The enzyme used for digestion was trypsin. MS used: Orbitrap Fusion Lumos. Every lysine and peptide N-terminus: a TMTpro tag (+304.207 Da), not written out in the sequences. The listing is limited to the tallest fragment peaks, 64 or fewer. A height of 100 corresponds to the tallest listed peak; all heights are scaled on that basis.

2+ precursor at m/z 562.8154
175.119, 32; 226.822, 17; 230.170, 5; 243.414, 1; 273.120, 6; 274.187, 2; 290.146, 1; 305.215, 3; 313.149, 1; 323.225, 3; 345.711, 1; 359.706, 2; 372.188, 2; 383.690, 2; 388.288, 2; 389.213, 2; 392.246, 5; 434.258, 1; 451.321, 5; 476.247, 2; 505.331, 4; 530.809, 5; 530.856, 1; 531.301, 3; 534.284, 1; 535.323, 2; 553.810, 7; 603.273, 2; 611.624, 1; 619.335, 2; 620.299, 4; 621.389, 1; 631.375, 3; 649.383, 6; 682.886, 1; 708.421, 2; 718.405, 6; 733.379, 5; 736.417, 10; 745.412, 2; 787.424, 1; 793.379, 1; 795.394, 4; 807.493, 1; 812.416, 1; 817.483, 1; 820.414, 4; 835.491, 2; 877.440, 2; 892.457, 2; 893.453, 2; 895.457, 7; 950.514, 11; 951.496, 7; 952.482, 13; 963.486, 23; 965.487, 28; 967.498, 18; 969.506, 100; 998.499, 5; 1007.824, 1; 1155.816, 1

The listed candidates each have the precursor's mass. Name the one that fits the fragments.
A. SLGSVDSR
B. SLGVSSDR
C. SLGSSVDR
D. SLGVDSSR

C = SLGSSVDR. Matched b and y ions per candidate: 8 for A, 8 for B, 12 for C and 6 for D.

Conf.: 0.99
Peak identities: 175.119 y1 +R, 290.146 y2 +D, 389.213 y3 +V, 476.247 y4 +S, 620.299 y6 +GS, 733.379 y7 +L, 392.246 b1 +S, 505.331 b2 +L, 649.383 b4 +GS, 736.417 b5 +S, 835.491 b6 +V, 950.514 b7 +D, 273.120 y2-NH3, 372.188 y3-NH3, 603.273 y6-NH3, 631.375 b4-H2O, 718.405 b5-H2O, 621.389 a4, 708.421 a5, 807.493 a6, 553.810 precursor-H2O++, 305.215 intact tag